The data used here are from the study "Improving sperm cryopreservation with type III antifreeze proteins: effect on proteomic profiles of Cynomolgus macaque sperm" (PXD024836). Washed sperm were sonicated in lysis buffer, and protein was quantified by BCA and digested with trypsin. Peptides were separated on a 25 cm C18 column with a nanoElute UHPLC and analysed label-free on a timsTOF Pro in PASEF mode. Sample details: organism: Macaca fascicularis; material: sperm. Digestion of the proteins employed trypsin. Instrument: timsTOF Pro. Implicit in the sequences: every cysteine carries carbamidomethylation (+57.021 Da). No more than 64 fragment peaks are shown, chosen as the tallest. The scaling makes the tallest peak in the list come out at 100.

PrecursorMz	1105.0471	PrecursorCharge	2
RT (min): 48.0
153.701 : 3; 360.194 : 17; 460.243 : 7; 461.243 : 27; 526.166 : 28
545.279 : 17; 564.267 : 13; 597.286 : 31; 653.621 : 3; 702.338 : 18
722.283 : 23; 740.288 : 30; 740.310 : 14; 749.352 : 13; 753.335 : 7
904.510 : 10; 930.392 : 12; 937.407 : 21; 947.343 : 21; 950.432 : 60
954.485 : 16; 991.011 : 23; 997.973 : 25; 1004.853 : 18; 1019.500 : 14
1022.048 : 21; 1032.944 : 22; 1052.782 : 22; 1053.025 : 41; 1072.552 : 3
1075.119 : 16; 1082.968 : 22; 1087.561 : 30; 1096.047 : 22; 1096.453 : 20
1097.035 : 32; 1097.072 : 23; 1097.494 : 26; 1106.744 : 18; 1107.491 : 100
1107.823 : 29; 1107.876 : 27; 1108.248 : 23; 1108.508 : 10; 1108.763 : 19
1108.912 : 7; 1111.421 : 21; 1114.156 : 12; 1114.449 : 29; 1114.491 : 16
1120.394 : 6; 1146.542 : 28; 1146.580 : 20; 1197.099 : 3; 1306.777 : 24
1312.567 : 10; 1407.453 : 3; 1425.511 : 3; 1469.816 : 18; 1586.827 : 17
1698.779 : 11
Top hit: ETAWHDPIIPAQYQVPSTR - 0.90
Formula: C100H149N27O30; Cleavages seen: 5 of 18; Observed mass: 2208.080 Da
Peak identities: 460.243 [y4]; 1146.580 [y10]; 1469.816 [y13]; 954.485 [y16^2]; 740.310 [b6]; 950.432 [b8]; 722.283 [b6-H2O]; 1096.047 [p-H2O^2]